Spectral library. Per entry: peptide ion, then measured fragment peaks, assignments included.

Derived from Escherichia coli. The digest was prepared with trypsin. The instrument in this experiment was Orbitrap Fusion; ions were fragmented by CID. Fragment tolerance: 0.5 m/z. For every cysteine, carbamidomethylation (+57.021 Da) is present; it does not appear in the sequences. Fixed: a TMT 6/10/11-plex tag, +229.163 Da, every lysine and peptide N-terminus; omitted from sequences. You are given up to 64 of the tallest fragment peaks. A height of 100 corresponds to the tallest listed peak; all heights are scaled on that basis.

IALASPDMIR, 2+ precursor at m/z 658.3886
230.2;19|315.3;12 "a1"|343.2;23 "b1"|376.3;6|386.2;3|414.4;29 "b2"|419.3;65 "y3"|420.4;4 "y3 13C"
499.3;3 "a3"|517.1;3|527.4;27 "b3"|561.4;3|562.4;4|571.3;6|598.4;26 "b4"|614.3;10 "y5-NH3"
618.5;13|619.9;7|627.4;13|628.3;3|631.3;10 "y5"|632.2;4 "y5 13C"|635.3;6|637.3;7
640.2;4|643.2;10|646.5;5|647.6;3|649.4;21 "p-H2O++"|652.4;3|667.3;3 "b5-H2O"|678.3;5
685.4;30 "b5"|686.2;5 "b5 13C"|706.9;4|718.3;17 "y6"|719.4;9 "y6 13C"|720.5;3|735.1;3|749.9;4
789.4;31 "y7"|790.5;6 "y7 13C"|799.4;7|807.3;3|808.4;3|824.4;4|897.5;100 "b7"|898.6;8 "b7 13C"
899.4;7|900.5;3|902.4;31 "y8"|903.6;4 "y8 13C"|908.1;20|973.5;86 "y9"|974.7;12 "y9 13C"|1028.5;20 "b8"
1029.5;4 "b8 13C"|1086.5;14|1140.5;3|1141.6;14 "b9"|1142.3;3|1157.6;65|1158.6;14|1159.8;4
Confidence: 0.99

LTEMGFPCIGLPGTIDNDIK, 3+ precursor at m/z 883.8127
376.3;12 "y1"|377.3;5|428.1;11|429.2;4|489.3;6 "y2"|541.2;5|550.7;4|583.5;4
592.3;6|592.8;5|593.4;8|594.3;6|601.8;100 "y9++"|623.6;5|639.7;4|640.5;8
650.3;9|650.8;4|658.1;6|668.2;15|668.7;25 "b10++"|669.4;37|686.7;7|718.3;4 "y4"
719.5;4|725.4;52|763.4;5|833.4;18 "y5"|834.4;18|835.5;6|852.7;5|853.3;4
862.2;8|866.4;11|872.1;34|900.7;8|905.3;5|908.4;37 "b6"|909.4;36|910.5;18
946.5;8 "y6"|947.5;8|1005.7;6|1056.6;4|1105.6;4|1118.5;4|1138.5;23|1183.6;10 "y9-H2O"
1184.7;9 "y9-H2O 13C"|1185.6;7|1201.6;43 "y9"|1202.7;61|1203.7;32|1204.9;7|1278.6;4 "b9"|1279.6;6
1335.5;5 "b10"|1336.6;10|1337.6;6|1371.8;4 "y11"|1448.7;20 "b11"|1449.7;46|1450.7;33|1451.7;7
Confidence: 0.99

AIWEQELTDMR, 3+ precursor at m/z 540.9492
300.6;10|306.0;9 "y2"|365.3;36 "b4++"|376.2;50|377.2;15|404.3;24|421.0;26 "y3"|428.1;12
429.3;40 "b5++"|437.6;17|438.2;17|444.1;8|446.8;16 "y7++"|447.3;13|448.2;9|467.8;37
475.5;17|476.3;9|477.3;9|484.1;9|484.6;17|493.9;100 "b6++"|519.7;20|520.7;21
522.3;64 "y4"|523.1;24 "y4 13C"|526.3;13|529.0;27|529.6;38|532.2;22|532.8;17|535.1;19 "p-H2O+++"
536.5;9|550.1;20 "b7++"|573.7;19|574.3;21|578.7;14|595.4;18|600.5;44 "b3 or b8++"|601.2;24
601.7;16|614.8;14|623.1;23|623.6;16|624.4;8|635.2;32 "y5"|636.3;22|649.4;11
650.1;14|667.9;9|723.7;23 "b10++"|725.1;25|729.3;24 "b4"|730.4;16|731.7;31|732.4;46
733.0;16|747.4;9|764.3;24 "y6"|779.3;9|821.4;9|923.4;13|986.4;12 "b6"|987.5;20
Confidence: 0.99

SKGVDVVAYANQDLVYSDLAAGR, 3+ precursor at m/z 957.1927
473.3;27 "b5++"|487.3;34 "y5"|522.7;21|572.3;58 "b7++"|607.9;88 "b8++"|637.3;15|689.3;96 "y7"|689.9;42 "b9++"
719.6;15|724.8;49 "b10++"|725.4;21|782.0;59 "b11++"|782.5;25|787.3;29|790.5;22|846.2;58 "b12++"
848.9;15|852.3;92 "y8"|853.4;39 "y8 13C"|858.3;17|894.4;33|902.0;39|902.9;16|903.4;100 "b13++"
904.1;54|916.5;15|924.0;20|930.2;45|932.2;23|936.7;19|937.9;19|941.4;26
944.6;51|946.0;40|948.5;18|1006.1;25|1009.5;76 "b15++"|1010.0;44|1040.0;16|1064.6;36 "y10"
1082.7;24|1083.5;20|1091.2;57 "b16++"|1100.4;17|1106.6;15|1118.0;15|1119.8;19|1143.7;20 "b7"
1161.2;14|1179.5;52 "y11"|1192.2;53 "b18++"|1214.6;27 "b8"|1240.2;20|1284.0;18|1284.5;19 "b20++"|1305.6;18
1319.7;17 "b21++"|1356.4;30|1377.5;15|1421.7;63 "y13"|1422.4;16|1492.5;17|1492.9;16|1655.6;15
Confidence: 0.99

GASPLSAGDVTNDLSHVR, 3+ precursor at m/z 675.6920
230.2;13|331.1;15|362.9;20|376.2;22|377.1;21|398.4;22|411.2;16 "y3"|445.2;40 "b3"
446.3;11 "b3 13C"|448.3;12|458.4;16|471.3;16 "y8++"|475.4;12|498.2;26 "y4"|521.1;32 "y9++"|533.2;22
593.2;20|593.9;15|601.3;9|606.7;15 "y11++"|607.3;12|611.3;25 "y5"|612.3;14|634.1;16
635.2;19|644.5;10|655.3;71 "b5"|656.2;25 "b5 13C"|664.0;30|667.0;49|716.4;10|717.4;10
724.4;16 "b6-H2O"|725.3;10|726.4;23 "y6"|742.4;33 "b6 or y14++"|743.3;18|763.3;12|813.4;25 "b7"|818.5;15
840.4;39 "y7"|841.4;24 "y7 13C"|867.8;25|876.6;41 "b16++"|893.4;19|903.6;24|926.2;38 "b17++"|941.4;85 "y8"
942.6;68|974.5;35|975.7;36|985.5;60 "b9"|986.5;30 "b9 13C"|987.5;10|1040.6;13 "y9"|1041.5;10 "y9 13C"
1084.6;20 "b10"|1085.5;11 "b10 13C"|1121.6;18|1175.7;10|1192.7;100|1193.8;24|1212.5;13 "y11"|1213.7;15
Confidence: 0.99

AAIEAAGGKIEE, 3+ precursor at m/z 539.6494
241.1;3|243.1;4|259.1;10 "y2-H2O"|277.1;11 "y2"|288.2;3|343.2;13 "b5++"|357.9;3|376.2;13
378.7;25 "b6++"|381.2;3|390.2;10 "y3"|400.3;11|402.7;4 "y5++"|407.3;13 "b7++"|410.0;19|431.4;19 "y6++"
435.8;5 "b8++"|440.8;3|447.6;36|452.2;7|457.8;4|466.8;8 "y7++"|472.1;3|481.4;7
482.4;5|490.8;91|495.3;3|499.3;4|500.8;3|505.2;5|528.0;21|530.7;17
533.6;9 "p-H2O+++"|577.3;3|580.4;4|586.5;8|612.7;13|614.5;55 "b9++ or b4"|621.6;9|622.5;3
627.4;5|657.3;3|665.5;14|671.0;100 "b10++"|672.5;4|679.4;11|685.4;11 "b5"|686.3;8
698.3;4|714.3;5|719.4;3|729.7;10|730.5;6|735.5;28 "b11++"|742.8;3|756.4;11 "b6"
757.4;4 "b6 13C"|804.4;5 "y5"|813.4;4 "b7"|842.4;3|861.5;15 "y6"|862.3;4 "y6 13C"|919.5;4|920.5;4
Confidence: 0.99